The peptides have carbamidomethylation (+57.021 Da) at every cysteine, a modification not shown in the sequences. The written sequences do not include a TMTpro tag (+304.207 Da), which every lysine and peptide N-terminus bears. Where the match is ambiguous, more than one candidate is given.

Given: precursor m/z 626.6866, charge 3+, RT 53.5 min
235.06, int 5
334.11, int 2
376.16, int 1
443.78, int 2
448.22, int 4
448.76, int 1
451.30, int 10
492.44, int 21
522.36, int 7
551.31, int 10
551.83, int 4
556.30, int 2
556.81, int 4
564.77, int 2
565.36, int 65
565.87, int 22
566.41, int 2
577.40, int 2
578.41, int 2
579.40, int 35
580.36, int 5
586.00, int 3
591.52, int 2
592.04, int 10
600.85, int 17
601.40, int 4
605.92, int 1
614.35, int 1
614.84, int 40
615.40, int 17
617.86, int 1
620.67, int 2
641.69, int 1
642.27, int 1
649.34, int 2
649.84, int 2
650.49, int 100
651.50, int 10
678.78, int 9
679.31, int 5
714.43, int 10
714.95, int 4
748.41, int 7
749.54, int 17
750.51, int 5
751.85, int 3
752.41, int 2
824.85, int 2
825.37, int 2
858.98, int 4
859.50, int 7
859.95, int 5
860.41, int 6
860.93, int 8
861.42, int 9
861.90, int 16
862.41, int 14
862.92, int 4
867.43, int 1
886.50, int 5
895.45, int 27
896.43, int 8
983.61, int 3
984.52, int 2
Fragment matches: 451.30 = y1+ | 522.36 = y2+ | 579.40 = y3+ | 749.54 = y5+ | 886.50 = y6+ | 443.78 = y6++ | 983.61 = y7+ | 492.44 = y7++ | 751.85 = y13++ | 748.41 = b6+ | 895.45 = b7+ | 448.22 = b7++ | 565.36 = b9++ | 614.84 = b10++ | 678.78 = b12++ | 714.43 = b13++ | 556.30 = b9-H2O++ | 650.49 = y4+ or b11++ | 580.36 = y3+ isotope | 750.51 = y5+ isotope | 896.43 = b7+ isotope | 984.52 = y7+ isotope
Call: ASGGGNFPHVAGAK
How sure: 0.99
Modified residues: only the fixed ones; Mass error: -1.3 ppm; Bond coverage: 9 of 13; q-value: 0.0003; Protein's organism: Streptomyces formicae; Observed mass: 1877.038 Da

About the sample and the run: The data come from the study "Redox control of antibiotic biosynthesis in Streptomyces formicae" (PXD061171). Sample source (organism): Streptomyces formicae. Experimental condition: material: whole-cell biomass; medium: SFM agar; time: 5 days growth. The digesting enzyme was trypsin. Acquisition: CID on Orbitrap Eclipse. The fragment scans are low resolution (about ±0.5 m/z).